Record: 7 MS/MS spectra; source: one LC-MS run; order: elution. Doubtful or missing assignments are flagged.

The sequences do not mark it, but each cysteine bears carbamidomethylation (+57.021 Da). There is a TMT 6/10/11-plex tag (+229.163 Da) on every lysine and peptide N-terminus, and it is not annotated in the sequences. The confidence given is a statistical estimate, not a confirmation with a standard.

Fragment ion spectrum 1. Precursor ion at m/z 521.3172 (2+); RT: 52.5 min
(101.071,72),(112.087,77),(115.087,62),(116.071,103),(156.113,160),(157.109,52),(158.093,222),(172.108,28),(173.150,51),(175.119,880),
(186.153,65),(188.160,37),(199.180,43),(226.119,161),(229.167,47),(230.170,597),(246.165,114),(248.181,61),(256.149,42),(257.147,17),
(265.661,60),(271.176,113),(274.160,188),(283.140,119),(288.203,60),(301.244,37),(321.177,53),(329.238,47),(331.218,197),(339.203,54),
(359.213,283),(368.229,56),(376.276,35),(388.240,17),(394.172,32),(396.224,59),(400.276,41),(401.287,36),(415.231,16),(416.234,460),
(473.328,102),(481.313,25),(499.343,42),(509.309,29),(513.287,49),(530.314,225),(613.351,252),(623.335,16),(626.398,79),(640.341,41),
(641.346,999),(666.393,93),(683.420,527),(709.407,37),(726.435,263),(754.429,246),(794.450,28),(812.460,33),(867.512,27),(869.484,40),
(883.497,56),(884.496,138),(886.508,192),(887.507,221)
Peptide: EGGAPLLR, uncertain
Precursor neutral mass: 1040.620 Da
Peak assignments: 112.087 (immonium R-NH3); 157.109 (y1-H2O); 158.093 (y1-NH3); 175.119 (y1); 226.119 (GAP internal); 230.170 (intact tag); 271.176 (y2-NH3); 283.140 (GGAP internal); 288.203 (y2); 331.218 (a1); 339.203 (GAPL internal); 359.213 (b1); 388.240 (a2); 401.287 (y3); 416.234 (b2); 481.313 (y4-NH3); 613.351 (a5); 623.335 (b5-H2O); 626.398 (y6); 641.346 (b5); 666.393 (y7-NH3); 683.420 (y7); 726.435 (a6); 754.429 (b6); 867.512 (b7)

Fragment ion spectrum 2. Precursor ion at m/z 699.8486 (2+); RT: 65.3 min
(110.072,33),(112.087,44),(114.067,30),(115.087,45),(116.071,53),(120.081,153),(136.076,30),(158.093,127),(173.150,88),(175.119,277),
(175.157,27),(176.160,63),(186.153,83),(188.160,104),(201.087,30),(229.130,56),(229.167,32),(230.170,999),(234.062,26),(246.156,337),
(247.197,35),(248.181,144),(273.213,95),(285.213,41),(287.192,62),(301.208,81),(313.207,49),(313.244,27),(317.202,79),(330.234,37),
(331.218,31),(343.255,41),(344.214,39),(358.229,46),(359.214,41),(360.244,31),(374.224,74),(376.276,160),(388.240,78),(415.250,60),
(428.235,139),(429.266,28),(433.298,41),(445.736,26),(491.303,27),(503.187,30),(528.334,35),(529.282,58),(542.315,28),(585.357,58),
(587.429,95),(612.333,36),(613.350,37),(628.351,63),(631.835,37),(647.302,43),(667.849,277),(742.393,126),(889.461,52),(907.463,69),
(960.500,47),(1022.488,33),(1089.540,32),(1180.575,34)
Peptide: M[+15.9949]DTVNFAEAR, uncertain
Precursor neutral mass: 1397.683 Da
Peak assignments: 112.087 (immonium R-NH3); 120.081 (immonium F); 158.093 (y1-NH3); 175.119 (y1); 229.130 (y2-NH3); 230.170 (intact tag); 246.156 (y2); 428.235 (b2-CH4SO); 529.282 (b3-CH4SO); 628.351 (b4-CH4SO); 667.849 (p-CH4SO++); 742.393 (b5-CH4SO); 889.461 (y8-H2O); 907.463 (y8); 960.500 (b7-CH4SO); 1022.488 (y9); 1089.540 (b8-CH4SO)

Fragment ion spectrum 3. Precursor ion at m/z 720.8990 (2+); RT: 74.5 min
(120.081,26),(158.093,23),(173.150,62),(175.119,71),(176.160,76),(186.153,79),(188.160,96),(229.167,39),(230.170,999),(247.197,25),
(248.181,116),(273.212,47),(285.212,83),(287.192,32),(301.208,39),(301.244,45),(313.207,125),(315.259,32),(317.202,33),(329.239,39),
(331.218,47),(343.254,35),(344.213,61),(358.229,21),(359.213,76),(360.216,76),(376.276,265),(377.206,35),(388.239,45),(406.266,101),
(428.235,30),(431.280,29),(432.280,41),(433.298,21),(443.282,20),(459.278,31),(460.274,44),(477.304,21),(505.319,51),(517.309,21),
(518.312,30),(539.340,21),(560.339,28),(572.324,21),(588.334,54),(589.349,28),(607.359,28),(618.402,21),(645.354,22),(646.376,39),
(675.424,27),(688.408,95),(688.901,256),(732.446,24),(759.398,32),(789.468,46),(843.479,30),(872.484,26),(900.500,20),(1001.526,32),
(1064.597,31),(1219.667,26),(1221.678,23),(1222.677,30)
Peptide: M[+15.9949]FQGGGIEK, probable
Monoisotopic mass: 1439.7848 Da
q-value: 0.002
Precursor neutral mass: 1439.783 Da
Peak assignments: 120.081 (immonium F); 230.170 (intact tag); 376.276 (y1); 377.206 (b1); 460.274 (b2-CH4SO); 505.319 (y2); 588.334 (b3-CH4SO); 618.402 (y3); 645.354 (b4-CH4SO); 675.424 (y4); 688.901 (p-CH4SO++); 732.446 (y5); 759.398 (b6-CH4SO); 789.468 (y6); 872.484 (b7-CH4SO); 900.500 (y7-NH3); 1001.526 (b8-CH4SO); 1064.597 (y8)

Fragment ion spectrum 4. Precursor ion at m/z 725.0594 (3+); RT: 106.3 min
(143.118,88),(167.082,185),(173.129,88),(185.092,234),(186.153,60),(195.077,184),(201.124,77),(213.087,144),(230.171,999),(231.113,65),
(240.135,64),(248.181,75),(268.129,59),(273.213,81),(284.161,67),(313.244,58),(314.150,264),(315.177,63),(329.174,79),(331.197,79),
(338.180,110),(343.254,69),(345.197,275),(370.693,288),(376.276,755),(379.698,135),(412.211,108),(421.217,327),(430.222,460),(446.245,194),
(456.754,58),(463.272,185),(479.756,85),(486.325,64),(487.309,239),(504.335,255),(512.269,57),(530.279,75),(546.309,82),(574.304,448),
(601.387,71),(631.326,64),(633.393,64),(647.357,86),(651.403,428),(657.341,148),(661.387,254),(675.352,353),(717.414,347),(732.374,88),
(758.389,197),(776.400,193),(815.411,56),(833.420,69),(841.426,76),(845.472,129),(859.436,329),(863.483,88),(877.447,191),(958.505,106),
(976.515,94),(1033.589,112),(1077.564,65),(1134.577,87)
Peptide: unknown
Precursor neutral mass: 2172.156 Da

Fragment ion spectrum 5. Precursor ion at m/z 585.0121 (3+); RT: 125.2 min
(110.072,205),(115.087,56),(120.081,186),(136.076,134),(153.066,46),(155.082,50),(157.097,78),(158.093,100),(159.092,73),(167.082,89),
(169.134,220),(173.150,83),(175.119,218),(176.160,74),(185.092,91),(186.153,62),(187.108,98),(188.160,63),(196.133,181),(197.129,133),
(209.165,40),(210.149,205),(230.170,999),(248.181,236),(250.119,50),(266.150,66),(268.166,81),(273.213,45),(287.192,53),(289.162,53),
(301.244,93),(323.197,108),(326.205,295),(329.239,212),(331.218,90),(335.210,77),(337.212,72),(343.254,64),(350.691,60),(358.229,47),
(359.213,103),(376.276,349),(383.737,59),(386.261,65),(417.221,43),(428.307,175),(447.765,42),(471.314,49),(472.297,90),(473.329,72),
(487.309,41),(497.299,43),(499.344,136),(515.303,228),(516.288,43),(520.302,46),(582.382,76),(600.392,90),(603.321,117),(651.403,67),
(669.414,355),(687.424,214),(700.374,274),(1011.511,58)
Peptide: VVATSPVAVPSVQGGR, secure
Monoisotopic mass: 1752.0097 Da
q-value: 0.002
Precursor neutral mass: 1752.014 Da
Peak assignments: 158.093 (y1-NH3); 175.119 (y1); 230.170 (intact tag); 268.166 (PVA internal); 289.162 (y3); 301.244 (a1); 329.239 (b1); 350.691 (y7++); 417.221 (y4); 428.307 (b2); 499.344 (b3); 516.288 (y5); 582.382 (b4-H2O); 600.392 (b4); 603.321 (y6); 669.414 (b5-H2O); 687.424 (b5); 700.374 (y7)

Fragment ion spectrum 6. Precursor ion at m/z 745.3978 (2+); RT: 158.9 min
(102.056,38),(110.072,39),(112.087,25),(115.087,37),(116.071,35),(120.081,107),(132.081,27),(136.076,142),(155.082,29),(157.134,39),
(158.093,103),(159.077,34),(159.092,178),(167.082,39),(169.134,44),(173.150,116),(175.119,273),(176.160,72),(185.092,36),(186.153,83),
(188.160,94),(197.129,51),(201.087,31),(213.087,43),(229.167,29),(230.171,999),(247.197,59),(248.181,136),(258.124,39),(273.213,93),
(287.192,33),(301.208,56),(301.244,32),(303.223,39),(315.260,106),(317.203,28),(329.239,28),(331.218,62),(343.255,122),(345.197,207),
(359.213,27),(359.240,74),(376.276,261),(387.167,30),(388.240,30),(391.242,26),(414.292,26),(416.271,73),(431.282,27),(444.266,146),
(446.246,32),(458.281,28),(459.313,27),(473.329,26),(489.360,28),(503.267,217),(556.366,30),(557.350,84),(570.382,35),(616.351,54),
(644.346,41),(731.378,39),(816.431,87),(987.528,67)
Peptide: TGDIEAWEALR, probable
Monoisotopic mass: 1488.7775 Da
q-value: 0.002
Precursor neutral mass: 1488.781 Da
Peak assignments: 102.056 (immonium E); 112.087 (immonium R-NH3); 158.093 (y1-NH3); 159.092 (immonium W); 175.119 (y1); 230.171 (intact tag); 303.223 (a1); 331.218 (b1); 359.240 (y3); 387.167 (EAW internal); 388.240 (b2); 503.267 (b3); 616.351 (b4); 816.431 (b6); 987.528 (y8)

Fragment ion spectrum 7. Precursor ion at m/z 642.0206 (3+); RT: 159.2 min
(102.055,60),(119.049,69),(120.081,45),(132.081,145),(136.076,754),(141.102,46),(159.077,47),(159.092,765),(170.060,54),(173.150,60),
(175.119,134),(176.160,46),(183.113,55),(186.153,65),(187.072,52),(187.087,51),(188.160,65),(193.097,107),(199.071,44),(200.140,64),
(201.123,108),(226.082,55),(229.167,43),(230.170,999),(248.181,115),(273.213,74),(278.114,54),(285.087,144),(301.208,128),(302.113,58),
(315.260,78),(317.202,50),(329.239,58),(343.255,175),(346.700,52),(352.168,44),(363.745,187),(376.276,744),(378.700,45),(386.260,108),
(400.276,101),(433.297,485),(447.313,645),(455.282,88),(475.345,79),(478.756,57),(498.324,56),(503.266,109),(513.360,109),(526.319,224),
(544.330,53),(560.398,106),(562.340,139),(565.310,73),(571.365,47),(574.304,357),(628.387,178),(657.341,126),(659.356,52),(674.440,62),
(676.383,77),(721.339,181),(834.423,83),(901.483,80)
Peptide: LGIDTGDEGYNLAK, secure
Monoisotopic mass: 1923.0355 Da
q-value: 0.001
Precursor neutral mass: 1923.040 Da
Peak assignments: 102.055 (immonium E); 136.076 (immonium Y); 230.170 (intact tag); 315.260 (a1); 343.255 (b1); 376.276 (y1); 400.276 (b2); 447.313 (y2); 513.360 (b3); 560.398 (y3); 628.387 (b4); 674.440 (y4); 901.483 (b7)
Likely also present: DGTAM[+15.9949]LWDLNEGK [z=3] - 433.297 (y2); 503.266 (b3); 562.340 (y3); 574.304 (b4); 676.383 (y4); 721.339 (b5); 834.423 (b6)

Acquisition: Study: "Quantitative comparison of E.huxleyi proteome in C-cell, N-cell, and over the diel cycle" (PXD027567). Species of origin: Emiliania huxleyi. Enzymatic digestion was performed using trypsin. Run on Q Exactive HF, fragmented with HCD.